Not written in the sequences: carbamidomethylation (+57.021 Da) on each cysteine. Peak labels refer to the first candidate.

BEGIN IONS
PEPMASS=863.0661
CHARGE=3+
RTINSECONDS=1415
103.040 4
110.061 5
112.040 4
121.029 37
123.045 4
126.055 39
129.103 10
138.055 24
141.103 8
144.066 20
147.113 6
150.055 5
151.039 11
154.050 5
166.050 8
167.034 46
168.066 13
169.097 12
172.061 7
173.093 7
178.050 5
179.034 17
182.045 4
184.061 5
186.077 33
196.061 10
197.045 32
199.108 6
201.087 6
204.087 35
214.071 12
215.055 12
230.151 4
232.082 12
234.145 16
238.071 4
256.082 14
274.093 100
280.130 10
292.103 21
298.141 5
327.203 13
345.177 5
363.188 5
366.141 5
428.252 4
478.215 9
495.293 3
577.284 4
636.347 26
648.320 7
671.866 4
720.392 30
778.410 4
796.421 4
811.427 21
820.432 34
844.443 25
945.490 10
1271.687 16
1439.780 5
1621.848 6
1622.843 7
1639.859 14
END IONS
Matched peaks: 129.10 [y1-H2O+] | 138.06 [oxonium HexNAc fragment] | 141.10 [AP-CO internal] | 144.07 [oxonium HexNAc fragment] | 147.11 [y1+] | 168.07 [oxonium HexNAc-2H2O] | 169.10 [AP internal] | 173.09 [a2+] | 186.08 [oxonium HexNAc-H2O] | 199.11 [PT internal] | 201.09 [b2+] | 204.09 [oxonium HexNAc] | 230.15 [TK internal] | 234.15 [y2+] | 274.09 [oxonium NeuAc-H2O] | 280.13 [b3-H2O+] | 292.10 [oxonium NeuAc] | 298.14 [b3+] | 327.20 [PTK internal] | 345.18 [y3-H2O+] | 363.19 [y3+] | 366.14 [oxonium HexHexNAc] | 428.25 [PTKT internal] | 478.22 [y4+] | 495.29 [PAPTK internal] | 577.28 [y5+] | 636.35 [y12++] | 648.32 [y6+] | 671.87 [y13++] | 720.39 [y14++] | 778.41 [b8-H2O+] | 796.42 [b8+] | 820.43 [Y0++] | 844.44 [y8+] | 945.49 [y9+] | 1271.69 [y12+] | 1439.78 [y14+] | 1639.86 [Y0+]
Potential peptides:
#1 EAPAPTKTPVAVDESK with O-linked sugar of composition HexNAc1Hex1NeuAc2 (+947.323 Da); the site is not settled (confidence 0.90)
Precursor neutral mass: 2586.176 Da

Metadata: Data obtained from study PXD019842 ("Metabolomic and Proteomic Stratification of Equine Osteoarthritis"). Species sampled: Equus caballus. Sample conditions: material: synovial fluid; extract: native (no depletion). Peptides were produced with trypsin as the protease. Data acquired on Q Exactive.